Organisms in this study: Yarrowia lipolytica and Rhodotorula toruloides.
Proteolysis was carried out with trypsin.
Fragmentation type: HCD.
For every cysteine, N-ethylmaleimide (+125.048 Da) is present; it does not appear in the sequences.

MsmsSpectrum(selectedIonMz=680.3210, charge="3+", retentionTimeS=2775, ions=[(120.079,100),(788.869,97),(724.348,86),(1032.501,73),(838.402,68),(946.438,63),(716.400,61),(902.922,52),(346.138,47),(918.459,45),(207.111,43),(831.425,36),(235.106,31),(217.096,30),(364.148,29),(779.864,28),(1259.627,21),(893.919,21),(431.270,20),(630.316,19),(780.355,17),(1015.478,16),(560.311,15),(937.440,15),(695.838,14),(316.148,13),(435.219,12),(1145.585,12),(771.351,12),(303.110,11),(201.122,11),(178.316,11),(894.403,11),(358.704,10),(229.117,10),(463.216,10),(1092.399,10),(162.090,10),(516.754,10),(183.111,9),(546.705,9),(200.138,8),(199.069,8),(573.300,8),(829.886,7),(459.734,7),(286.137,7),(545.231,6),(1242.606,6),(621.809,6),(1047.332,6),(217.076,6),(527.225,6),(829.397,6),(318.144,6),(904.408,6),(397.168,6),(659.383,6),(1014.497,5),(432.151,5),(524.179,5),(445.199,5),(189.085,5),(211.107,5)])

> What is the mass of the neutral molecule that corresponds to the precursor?
Neutral mass: 2037.941 Da; formula: (m/z − 1.00728) × 3.

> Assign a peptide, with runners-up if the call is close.
- FSEVEGMNINSDGVEGARK - firm, 99%

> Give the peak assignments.
y(4) 431.270 | y(5) 560.311 | y(6) 659.383 | y(7) 716.400 | y(7)^2+ 358.704 | y(8) 831.425 | y(9) 918.459 | y(9)^2+ 459.734 | y(10) 1032.501 | y(10)^2+ 516.754 | y(11) 1145.585 | y(11)^2+ 573.300 | y(12) 1259.627 | y(12)^2+ 630.316 | y(13)^2+ 695.838 | y(14)^2+ 724.348 | y(15)^2+ 788.869 | y(16)^2+ 838.402 | y(17)^2+ 902.922 | y(18)^2+ 946.438 | b(2) 235.106 | b(3) 364.148 | b(4) 463.216 | y(10)-18 1014.497 | y(10)-17 1015.478 | y(12)-17 1242.606 | y(12)-17^2+ 621.809 | y(15)-18^2+ 779.864 | y(15)-17^2+ 780.355 | y(16)-18^2+ 829.397 | y(16)-17^2+ 829.886 | y(17)-18^2+ 893.919 | y(17)-17^2+ 894.403 | y(18)-18^2+ 937.440 | b(2)-18 217.096 | b(3)-18 346.138 | a(2) 207.111 | a(4) 435.219 | int. EV-28 201.122 | int. EV-18 211.107 | int. EV 229.117 | int. VEG 286.137 | int. GMN 303.110 | int. SEV 316.148 | int. EGMN 432.151 | imm(F) 120.079

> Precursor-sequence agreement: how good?
From the calculated m/z, 680.3215, an error of -0.7 ppm follows.

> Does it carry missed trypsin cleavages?
The enzyme failed to cut after R18, giving a count of 1.

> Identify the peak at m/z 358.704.
m/z 358.704 corresponds to y(7)^2+, i.e. the last 7 residues (GVEGARK), charge 2+.